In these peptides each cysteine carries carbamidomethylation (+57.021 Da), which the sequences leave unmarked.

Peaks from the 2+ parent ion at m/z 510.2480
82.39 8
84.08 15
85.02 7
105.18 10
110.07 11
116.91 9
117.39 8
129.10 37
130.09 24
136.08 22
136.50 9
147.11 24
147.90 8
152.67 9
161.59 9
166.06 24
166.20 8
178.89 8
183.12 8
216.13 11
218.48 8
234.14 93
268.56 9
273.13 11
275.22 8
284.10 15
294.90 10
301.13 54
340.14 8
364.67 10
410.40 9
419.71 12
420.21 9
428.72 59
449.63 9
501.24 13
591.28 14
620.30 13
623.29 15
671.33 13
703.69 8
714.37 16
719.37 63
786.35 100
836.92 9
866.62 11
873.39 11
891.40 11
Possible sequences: {"YHVRDDSK": 0.99}
Formula: C43H66N14O15 | Theoretical neutral mass: 1018.4832 Da | Mass error: -1.7 ppm | Explained intensity: 66% | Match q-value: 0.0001 | Observed mass: 1018.481 Da
Peak labels: 84.08 = imm. K-17, 110.07 = imm. H, 129.10 = y1-18, 130.09 = y1-17, 136.08 = imm. Y, 147.11 = y1, 216.13 = y2-18, 234.14 = y2, 273.13 = a2, 301.13 = b2, 419.71 = y7-18(2+), 428.72 = y7(2+), 501.24 = precursor-18(2+), 620.30 = y5, 671.33 = b5, 719.37 = y6, 786.35 = b6, 873.39 = b7

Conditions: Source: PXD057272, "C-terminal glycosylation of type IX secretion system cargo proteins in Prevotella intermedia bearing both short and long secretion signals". This sample is of Prevotella intermedia ATCC 25611 = DSM 20706 origin. Recorded for this sample: strain: ATCC 25611; medium: brain-heart infusion and tryptic soy broth with hemin, vitamin K and cysteine; time: 24 h growth. Proteins were cut into peptides with trypsin. MS/MS acquired on Orbitrap Fusion Lumos.